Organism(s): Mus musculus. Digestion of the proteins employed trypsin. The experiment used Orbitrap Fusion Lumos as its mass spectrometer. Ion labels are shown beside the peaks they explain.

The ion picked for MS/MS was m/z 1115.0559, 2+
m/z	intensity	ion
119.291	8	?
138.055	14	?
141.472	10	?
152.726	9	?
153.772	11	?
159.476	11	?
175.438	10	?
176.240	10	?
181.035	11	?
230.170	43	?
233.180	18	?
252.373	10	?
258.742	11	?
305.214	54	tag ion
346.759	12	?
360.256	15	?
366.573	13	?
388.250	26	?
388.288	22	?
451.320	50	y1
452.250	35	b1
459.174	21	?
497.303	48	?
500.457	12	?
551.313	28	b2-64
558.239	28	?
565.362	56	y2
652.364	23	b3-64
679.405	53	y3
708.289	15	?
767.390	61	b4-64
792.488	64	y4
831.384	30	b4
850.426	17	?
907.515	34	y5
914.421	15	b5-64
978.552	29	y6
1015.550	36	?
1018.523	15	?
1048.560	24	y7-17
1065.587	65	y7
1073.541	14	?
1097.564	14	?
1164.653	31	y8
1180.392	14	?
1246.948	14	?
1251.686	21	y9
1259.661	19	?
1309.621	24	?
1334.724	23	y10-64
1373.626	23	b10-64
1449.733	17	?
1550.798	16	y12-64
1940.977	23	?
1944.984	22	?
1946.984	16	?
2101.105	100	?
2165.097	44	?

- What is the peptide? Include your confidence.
  (tmtpro)-M(ox)YTDM(ox)SVSADLNNK(tmtpro) [99%]

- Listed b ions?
  b1 and b4.